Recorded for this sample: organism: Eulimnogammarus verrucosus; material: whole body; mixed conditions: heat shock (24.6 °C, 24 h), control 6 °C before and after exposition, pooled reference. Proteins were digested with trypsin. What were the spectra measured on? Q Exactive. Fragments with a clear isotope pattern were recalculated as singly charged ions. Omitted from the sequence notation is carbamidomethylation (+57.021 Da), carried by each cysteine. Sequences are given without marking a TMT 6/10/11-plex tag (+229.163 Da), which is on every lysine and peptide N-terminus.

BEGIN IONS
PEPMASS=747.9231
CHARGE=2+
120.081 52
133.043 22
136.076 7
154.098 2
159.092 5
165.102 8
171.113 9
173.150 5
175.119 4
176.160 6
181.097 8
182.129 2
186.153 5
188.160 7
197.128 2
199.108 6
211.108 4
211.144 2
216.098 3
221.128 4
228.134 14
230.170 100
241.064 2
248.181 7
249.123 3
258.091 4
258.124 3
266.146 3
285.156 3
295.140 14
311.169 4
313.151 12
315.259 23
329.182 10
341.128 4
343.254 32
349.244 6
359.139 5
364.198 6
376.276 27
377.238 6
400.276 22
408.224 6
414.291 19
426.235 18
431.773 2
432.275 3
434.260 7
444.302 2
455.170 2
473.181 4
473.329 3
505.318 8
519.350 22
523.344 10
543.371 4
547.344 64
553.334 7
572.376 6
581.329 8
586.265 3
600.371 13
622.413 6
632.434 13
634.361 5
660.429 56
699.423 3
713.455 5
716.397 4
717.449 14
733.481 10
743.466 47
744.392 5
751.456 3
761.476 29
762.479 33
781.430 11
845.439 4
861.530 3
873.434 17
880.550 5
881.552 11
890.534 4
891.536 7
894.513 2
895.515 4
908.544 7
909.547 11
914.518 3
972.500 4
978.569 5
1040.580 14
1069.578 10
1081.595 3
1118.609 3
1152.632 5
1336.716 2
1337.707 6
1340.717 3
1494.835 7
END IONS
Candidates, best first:
#1 FGFYEVFK (prob. 0.90)
Modified residues: only the fixed ones
Formula: C70[13C]8H109N11[15N]2O16
Mass error: -0.5 ppm
Explained intensity: 27%
Bond coverage: 7 of 7
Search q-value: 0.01
Precursor neutral mass: 1493.832 Da
Fragment ions:
* 376.276 = y1+
* 523.344 = y2+
* 622.413 = y3+
* 751.456 = y4+
* 914.518 = y5+
* 1118.609 = y7+
* 377.238 = b1+
* 434.260 = b2+
* 581.329 = b3+
* 744.392 = b4+
* 873.434 = b5+
* 972.500 = b6+
* 349.244 = a1+
* 553.334 = a3+
* 716.397 = a4+
* 845.439 = a5+
* 1494.835 = precursor+
* 120.081 = Imm-F
* 136.076 = Imm-Y
* 230.170 = cleaved tag